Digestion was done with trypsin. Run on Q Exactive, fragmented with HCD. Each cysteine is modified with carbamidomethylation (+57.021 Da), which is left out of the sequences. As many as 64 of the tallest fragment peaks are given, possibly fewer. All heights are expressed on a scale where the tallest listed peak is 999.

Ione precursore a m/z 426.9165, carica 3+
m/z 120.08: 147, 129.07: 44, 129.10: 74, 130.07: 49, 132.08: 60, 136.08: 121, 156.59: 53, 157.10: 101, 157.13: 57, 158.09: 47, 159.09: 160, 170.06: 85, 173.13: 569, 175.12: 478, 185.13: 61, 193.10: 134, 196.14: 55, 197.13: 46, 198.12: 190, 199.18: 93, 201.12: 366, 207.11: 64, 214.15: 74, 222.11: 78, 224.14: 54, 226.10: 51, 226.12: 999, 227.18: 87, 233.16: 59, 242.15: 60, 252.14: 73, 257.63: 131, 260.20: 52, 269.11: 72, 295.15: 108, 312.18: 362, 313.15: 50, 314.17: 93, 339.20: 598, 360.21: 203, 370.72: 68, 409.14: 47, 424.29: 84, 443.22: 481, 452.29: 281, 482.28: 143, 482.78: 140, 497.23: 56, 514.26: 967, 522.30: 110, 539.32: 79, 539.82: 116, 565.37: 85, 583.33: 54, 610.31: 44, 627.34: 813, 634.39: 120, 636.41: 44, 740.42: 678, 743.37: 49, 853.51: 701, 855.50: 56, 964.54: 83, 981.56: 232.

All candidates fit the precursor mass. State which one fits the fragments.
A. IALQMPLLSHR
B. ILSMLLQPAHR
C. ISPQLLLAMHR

The answer is ISPQLLLAMHR, option C. b and y ions that find a matching peak: 5 for A, 5 for B and 17 for C.

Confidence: 99%
Fragment ions: y1 +R at 175.12, y2 +H at 312.18, y2++ at 156.59, y3 +M at 443.22, y3++ at 222.11, y4 +A at 514.26, y4++ at 257.63, y5 +L at 627.34, y5++ at 314.17, y6 +L at 740.42, y6++ at 370.72, y7 +L at 853.51, y8 +Q at 981.56, y9++ +P at 539.82, y9+++ at 360.21, y10++ +S at 583.33, b2 +IS at 201.12, b5 +PQL at 539.32, y1-NH3 at 158.09, y2-NH3 at 295.15, y4-NH3 at 497.23, y5-NH3 at 610.31, y8-NH3 at 964.54, y8-NH3++ at 482.78, b6-H2O at 634.39, a2 at 173.13, int. LA-CO at 157.13, int. LA at 185.13, int. PQ-CO at 198.12, int. LL-CO at 199.18, int. QL-CO at 214.15, int. PQ at 226.12, int. LL at 227.18, int. QL at 242.15, int. MH at 269.11, int. SPQ at 313.15, int. PQL at 339.20, int. PQLL at 452.29, int. PQLLL at 565.37, int. PQLLLA at 636.41